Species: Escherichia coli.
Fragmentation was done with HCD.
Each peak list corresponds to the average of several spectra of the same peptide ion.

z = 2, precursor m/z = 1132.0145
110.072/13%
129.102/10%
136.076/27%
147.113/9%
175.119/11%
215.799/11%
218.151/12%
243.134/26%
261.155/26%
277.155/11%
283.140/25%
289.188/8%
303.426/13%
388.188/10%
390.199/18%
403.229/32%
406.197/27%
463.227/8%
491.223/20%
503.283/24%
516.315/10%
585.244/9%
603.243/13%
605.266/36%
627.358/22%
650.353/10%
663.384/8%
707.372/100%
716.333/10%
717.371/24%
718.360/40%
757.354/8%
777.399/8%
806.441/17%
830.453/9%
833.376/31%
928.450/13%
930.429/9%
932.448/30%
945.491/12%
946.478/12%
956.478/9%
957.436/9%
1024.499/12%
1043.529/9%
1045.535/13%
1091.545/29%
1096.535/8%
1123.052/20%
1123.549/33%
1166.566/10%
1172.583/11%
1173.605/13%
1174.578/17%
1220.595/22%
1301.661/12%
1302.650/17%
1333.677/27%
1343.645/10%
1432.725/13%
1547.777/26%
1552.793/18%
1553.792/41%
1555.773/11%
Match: EGC(+57.02)SLEDAVEN(+0.98)IDIGGPTMVR
Probability correct: 0.90
Modifications: carbamidomethylation on C3 and deamidation on N11 | Formula: C92H151N25O37S2 | Calculated mass: 2262.0144 Da | Explained intensity: 9% | Residues whose order the peaks leave open: E1-V9, N11-I12, G15-V20
Fragment ions:
175.119	y1
717.371	y7
830.453	y8
928.450	y9-17
945.491	y9
1173.605	y11
1302.650	y12